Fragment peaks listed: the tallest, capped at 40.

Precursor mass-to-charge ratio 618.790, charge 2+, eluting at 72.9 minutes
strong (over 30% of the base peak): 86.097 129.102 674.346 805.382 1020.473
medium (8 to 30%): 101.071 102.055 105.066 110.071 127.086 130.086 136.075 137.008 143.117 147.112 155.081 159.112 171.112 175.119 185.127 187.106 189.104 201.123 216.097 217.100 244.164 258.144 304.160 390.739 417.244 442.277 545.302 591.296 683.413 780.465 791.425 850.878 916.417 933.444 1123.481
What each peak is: 86.10 is immonium L/I | 101.07 is immonium Q | 102.06 is immonium E | 175.12 is y1 | 189.10 is a2 | 216.10 is SQ internal | 217.10 is b2 | 304.16 is y2 | 417.24 is y3 | 545.30 is y4 | 674.35 is y5 | 805.38 is y6 | 916.42 is y7-17 | 933.44 is y7 | 1020.47 is y8 | 1123.48 is y9
Peptide call: LCSQMEQLER (firm)
PTMs: none
Monoisotopic mass: 1235.5638 Da
Matched intensity: 56%
Bonds covered: 9 of 9
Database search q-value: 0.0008
Neutral mass: 1235.565 Da
Residues the ladder does not order: none

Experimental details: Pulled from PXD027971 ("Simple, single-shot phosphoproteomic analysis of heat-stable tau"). The study's record names Macaca mulatta and Rattus norvegicus. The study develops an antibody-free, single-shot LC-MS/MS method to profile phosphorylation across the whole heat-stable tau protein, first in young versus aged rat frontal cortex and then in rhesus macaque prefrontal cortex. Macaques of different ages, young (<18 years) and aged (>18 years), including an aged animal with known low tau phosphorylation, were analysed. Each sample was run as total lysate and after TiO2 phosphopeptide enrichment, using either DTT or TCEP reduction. Recorded for this sample: material: dorsolateral prefrontal cortex; time: 15.5 years of age; age group: young; extract: heat-stable fraction, total lysate (unenriched). Cleavage enzyme: trypsin. Spectra from Q Exactive.